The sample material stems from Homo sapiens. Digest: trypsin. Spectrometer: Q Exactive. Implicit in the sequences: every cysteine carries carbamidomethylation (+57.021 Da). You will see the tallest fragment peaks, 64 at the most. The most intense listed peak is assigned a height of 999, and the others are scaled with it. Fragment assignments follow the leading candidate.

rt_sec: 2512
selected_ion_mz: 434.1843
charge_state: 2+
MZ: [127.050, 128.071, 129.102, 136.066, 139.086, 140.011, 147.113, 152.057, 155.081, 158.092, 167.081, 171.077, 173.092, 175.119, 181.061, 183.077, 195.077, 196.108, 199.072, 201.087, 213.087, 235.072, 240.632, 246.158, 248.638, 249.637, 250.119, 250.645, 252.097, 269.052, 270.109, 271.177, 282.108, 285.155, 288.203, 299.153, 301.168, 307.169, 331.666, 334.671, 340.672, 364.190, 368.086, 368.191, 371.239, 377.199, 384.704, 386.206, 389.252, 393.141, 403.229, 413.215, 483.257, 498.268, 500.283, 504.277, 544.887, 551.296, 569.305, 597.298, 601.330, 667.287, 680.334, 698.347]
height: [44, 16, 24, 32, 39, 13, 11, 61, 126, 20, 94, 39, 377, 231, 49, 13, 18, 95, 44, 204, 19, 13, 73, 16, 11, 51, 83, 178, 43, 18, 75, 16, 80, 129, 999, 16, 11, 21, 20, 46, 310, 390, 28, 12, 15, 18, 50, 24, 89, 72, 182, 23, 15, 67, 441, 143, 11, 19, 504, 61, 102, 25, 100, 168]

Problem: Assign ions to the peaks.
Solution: 288.203 -> y2, 569.305 -> y5-H3PO4, 500.283 -> y4, 173.092 -> a2, 175.119 -> y1, 201.087 -> b2, 403.229 -> y3, 250.645 -> y4 2+, 698.347 -> y6-H3PO4, 285.155 -> y5-H3PO4 2+, 270.109 -> b3-H3PO4, 368.086 -> b3, 667.287 -> y5, 386.206 -> y3-NH3, 158.092 -> y1-NH3, 213.087 -> int PD, 271.177 -> y2-NH3, 483.257 -> y4-NH3, 183.077 -> b2-H2O

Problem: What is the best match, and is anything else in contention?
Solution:
- AES[Phospho]PDLR 0.99

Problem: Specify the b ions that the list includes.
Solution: b2 and b3.